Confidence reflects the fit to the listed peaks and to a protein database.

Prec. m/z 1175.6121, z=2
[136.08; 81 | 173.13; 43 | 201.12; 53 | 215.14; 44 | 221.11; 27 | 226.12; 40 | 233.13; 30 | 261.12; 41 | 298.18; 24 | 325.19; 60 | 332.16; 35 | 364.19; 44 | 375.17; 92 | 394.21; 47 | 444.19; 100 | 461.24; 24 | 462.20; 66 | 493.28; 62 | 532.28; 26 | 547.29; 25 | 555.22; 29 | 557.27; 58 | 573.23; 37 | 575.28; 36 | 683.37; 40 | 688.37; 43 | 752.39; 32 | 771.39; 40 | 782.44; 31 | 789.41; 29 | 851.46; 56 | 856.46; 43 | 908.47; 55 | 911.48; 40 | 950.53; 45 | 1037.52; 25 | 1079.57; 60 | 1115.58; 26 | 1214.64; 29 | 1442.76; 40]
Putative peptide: SIYPAPQVSTAVVEPYNSILTT [90%]
Mods: none; Chemical formula: C107H168N24O35; Calculated mass: 2349.2104 Da; Error: -0.3 ppm; Matched intensity: 54%; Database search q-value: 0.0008; Neutral mass: 2349.210 Da
Peaks accounted for:
[136.08; 81 = immonium Y | 173.13; 43 = a2 | 201.12; 53 = b2 | 215.14; 44 = unknown | 221.11; 27 = y2 | 226.12; 40 = unknown | 233.13; 30 = unknown | 261.12; 41 = unknown | 298.18; 24 = unknown | 325.19; 60 = internal-PQV | 332.16; 35 = internal-YPA | 364.19; 44 = b3 | 375.17; 92 = internal-PYN | 394.21; 47 = internal-PAPQ | 444.19; 100 = unknown | 461.24; 24 = b4 | 462.20; 66 = internal-PYNS | 493.28; 62 = internal-PAPQV | 532.28; 26 = b5 | 547.29; 25 = unknown | 555.22; 29 = unknown | 557.27; 58 = unknown | 573.23; 37 = unknown | 575.28; 36 = internal-PYNSI | 683.37; 40 = unknown | 688.37; 43 = internal-PYNSIL | 752.39; 32 = unknown | 771.39; 40 = unknown | 782.44; 31 = unknown | 789.41; 29 = unknown | 851.46; 56 = unknown | 856.46; 43 = b8 | 908.47; 55 = y8 | 911.48; 40 = unknown | 950.53; 45 = unknown | 1037.52; 25 = y9 | 1079.57; 60 = unknown | 1115.58; 26 = b11 | 1214.64; 29 = b12 | 1442.76; 40 = b14]

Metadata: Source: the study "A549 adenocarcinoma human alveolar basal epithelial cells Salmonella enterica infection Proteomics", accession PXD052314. The study covers Escherichia coli and Homo sapiens. Sample details: strain: A549; material: cells. Proteolytic digestion was not part of the sample preparation. Tandem mass spectra were obtained on Orbitrap Exploris 480 by means of HCD fragmentation.